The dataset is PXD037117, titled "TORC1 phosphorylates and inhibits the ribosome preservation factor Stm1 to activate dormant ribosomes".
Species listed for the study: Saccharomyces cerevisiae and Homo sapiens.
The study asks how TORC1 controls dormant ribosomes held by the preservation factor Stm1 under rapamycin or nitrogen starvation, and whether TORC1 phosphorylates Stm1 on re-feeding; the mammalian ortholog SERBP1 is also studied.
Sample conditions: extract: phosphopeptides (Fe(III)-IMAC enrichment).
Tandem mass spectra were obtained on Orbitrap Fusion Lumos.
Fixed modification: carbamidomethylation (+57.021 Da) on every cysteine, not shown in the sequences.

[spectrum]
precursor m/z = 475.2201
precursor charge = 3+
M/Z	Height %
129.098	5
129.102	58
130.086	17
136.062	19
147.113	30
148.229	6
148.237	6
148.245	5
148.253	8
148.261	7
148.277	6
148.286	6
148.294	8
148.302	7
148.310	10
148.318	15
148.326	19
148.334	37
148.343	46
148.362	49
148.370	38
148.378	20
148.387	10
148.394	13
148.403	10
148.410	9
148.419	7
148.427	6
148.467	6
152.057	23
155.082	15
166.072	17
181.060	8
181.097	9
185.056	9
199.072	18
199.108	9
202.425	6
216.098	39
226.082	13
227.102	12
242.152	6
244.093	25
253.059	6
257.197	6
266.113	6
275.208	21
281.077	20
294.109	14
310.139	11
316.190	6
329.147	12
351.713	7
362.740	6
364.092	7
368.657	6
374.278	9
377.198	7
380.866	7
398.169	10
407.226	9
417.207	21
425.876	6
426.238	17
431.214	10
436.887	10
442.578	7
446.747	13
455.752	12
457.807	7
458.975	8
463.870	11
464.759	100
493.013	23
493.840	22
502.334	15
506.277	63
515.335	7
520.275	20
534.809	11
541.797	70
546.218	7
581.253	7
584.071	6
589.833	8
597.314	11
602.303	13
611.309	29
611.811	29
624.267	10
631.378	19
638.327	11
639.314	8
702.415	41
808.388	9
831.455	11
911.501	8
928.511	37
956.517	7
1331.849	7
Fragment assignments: {"129.102": "y1-H2O", "130.086": "y1-NH3", "147.113": "y1", "216.098": "a2", "226.082": "b2-H2O", "244.093": "b2", "257.197": "y2-H2O", "275.208": "y2", "316.190": "y5++", "329.147": "internal-AEQ", "351.713": "y6++", "374.278": "y3", "398.169": "b4-H3PO4", "407.226": "y7-H2O++", "455.752": "y8-H2O++", "464.759": "y8++", "502.334": "y4", "506.277": "y9-H3PO4++", "541.797": "y10-H3PO4++", "624.267": "b6-H3PO4", "631.378": "y5", "702.415": "y6", "831.455": "y7", "928.511": "y8"}
Match: NEAT[Phospho]PEAEQVKK
Conf.: 99%
Mods: phosphorylation on T4 | Calculated monoisotopic mass: 1422.6392 Da | Precursor mass error: -0.5 ppm | Share of listed intensity explained: 40% | Bond coverage: 9 of 11